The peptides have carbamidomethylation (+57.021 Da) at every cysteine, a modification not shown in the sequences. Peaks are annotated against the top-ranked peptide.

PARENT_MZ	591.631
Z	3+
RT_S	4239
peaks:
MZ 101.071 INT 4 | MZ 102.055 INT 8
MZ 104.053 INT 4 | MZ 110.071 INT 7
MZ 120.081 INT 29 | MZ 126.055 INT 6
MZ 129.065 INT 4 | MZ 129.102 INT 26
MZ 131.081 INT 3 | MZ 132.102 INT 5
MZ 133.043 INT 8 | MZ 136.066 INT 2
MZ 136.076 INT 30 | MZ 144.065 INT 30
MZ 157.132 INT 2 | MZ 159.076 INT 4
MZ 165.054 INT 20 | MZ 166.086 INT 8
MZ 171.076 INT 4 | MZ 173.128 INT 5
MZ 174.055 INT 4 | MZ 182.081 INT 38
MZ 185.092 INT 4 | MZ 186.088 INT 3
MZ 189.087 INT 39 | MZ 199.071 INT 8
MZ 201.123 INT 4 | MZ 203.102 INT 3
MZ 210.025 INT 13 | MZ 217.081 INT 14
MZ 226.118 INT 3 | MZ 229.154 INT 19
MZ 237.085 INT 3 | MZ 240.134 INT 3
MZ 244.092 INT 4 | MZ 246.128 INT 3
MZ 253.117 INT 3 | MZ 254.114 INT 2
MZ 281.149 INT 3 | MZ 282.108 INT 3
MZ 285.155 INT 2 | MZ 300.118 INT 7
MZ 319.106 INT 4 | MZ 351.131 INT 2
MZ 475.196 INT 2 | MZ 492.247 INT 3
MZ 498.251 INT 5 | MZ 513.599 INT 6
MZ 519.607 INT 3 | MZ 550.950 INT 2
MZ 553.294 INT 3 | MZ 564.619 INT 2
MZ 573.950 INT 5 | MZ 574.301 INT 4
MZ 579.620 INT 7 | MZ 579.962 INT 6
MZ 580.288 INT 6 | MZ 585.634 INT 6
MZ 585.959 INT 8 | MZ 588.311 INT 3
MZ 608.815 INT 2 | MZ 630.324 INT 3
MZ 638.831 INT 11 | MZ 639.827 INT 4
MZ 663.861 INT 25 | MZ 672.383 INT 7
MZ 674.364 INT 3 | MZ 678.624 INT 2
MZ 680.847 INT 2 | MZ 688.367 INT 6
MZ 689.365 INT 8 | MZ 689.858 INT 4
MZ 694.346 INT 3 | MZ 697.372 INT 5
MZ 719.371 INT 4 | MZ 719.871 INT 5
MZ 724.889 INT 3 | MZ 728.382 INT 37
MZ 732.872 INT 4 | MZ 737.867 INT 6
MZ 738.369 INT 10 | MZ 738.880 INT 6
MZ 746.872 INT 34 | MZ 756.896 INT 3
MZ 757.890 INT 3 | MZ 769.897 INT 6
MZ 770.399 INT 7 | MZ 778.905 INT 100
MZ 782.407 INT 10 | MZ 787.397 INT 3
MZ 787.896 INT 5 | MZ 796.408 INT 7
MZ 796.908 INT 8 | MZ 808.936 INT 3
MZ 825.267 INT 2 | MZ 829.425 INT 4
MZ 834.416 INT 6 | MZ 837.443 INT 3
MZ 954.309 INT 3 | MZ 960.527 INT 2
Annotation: 182.08 is y(1) +Y | 281.15 is y(2) +V | 663.86 is y(10)^2 | 728.38 is y(11)^2 +E | 778.91 is y(12)^2 +T | 519.61 is y(12)^3 | 829.43 is y(13)^2 +T | 217.08 is b(2) +DT | 608.82 is b(10)^2 | 746.87 is b(12)^2 +FE | 796.41 is b(13)^2 +V | 719.37 is y(11)-18^2 | 719.87 is y(11)-17^2 | 769.90 is y(12)-18^2 | 770.40 is y(12)-17^2 | 199.07 is b(2)-18 | 300.12 is b(3)-18 | 737.87 is b(12)-18^2 | 787.40 is b(13)-18^2 | 787.90 is b(13)-17^2 | 189.09 is a(2) | 585.96 is p-17^3 | 185.09 is internal TT-18 | 203.10 is internal TT | 102.06 is E immonium | 120.08 is F immonium | 136.08 is Y immonium | 738.37 is b(12)-18^2 13C | 796.91 is b(13)^2 13C
Shortlist:
#1 DTTESKLRREFEVY 99%
PTMs: none; Formula: C77H121N21O27; Calculated monoisotopic mass: 1771.8741 Da; Bond coverage: 7 of 13; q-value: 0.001; Source protein: U1 small nuclear ribonucleoprotein 70 kDa (SNRNP70, P08621); Position in protein: 113-126; Protein's organism: Homo sapiens; Neutral mass: 1771.871 Da

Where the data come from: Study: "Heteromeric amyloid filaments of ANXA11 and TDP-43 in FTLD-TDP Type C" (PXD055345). The biological material was derived from Homo sapiens. Sample details: material: prefrontal cortex, sarkosyl-insoluble filament extract; clinical group: FTLD-TDP type C; extract: sarkosyl-insoluble, chymotrypsin digest; fraction: 2. Protein cleavage by chymotrypsin. Fragmentation: HCD; instrument: Q Exactive Plus.